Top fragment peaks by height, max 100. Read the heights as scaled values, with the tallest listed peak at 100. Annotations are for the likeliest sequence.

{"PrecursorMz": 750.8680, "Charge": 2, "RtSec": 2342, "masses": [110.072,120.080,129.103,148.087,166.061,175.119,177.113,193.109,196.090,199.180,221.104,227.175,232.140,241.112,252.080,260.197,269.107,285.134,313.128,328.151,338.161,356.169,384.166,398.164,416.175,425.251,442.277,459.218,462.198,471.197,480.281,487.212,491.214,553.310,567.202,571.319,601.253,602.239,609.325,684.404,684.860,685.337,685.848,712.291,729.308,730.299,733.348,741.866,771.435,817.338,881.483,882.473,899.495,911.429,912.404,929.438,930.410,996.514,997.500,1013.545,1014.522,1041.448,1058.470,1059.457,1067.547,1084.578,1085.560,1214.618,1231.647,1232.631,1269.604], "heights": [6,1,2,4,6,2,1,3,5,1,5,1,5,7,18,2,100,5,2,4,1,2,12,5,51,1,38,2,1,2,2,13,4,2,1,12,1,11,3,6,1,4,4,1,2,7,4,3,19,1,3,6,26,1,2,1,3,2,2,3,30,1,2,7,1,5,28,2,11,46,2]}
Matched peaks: {"175.119": "y1", "232.140": "y2", "442.277": "y4", "571.319": "y5", "684.404": "y6", "771.435": "y7", "899.495": "y8", "1014.522": "y9", "1085.560": "y10", "1232.631": "y11", "269.107": "b2", "416.175": "b3", "487.212": "b4", "602.239": "b5", "730.299": "b6", "817.338": "b7", "930.410": "b8", "1059.457": "b9", "1269.604": "b11", "425.251": "y4-NH3", "553.310": "y5-H2O", "881.483": "y8-H2O", "882.473": "y8-NH3", "996.514": "y9-H2O", "997.500": "y9-NH3", "1067.547": "y10-H2O", "1214.618": "y11-H2O", "398.164": "b3-H2O", "712.291": "b6-H2O", "912.404": "b8-H2O", "1041.448": "b9-H2O", "241.112": "a2", "459.218": "a4", "741.866": "prec-H2O++", "285.134": "int. HF", "356.169": "int. HFA", "462.198": "int. FAN[Deamidated]Q", "471.197": "int. HFAN[Deamidated]", "110.072": "imm H", "120.080": "imm F"}
Rank 1: MHFAN[Deamidated]QSIEPLGR [99%]
Calculated mass: 1499.7191 Da; Matched intensity: 80%; Source protein: Cilia- and flagella-associated protein 36 (CFAP36, Q96G28)

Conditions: The sample was prepared from Homo sapiens. Digestion: trypsin. Fragmentation method: HCD.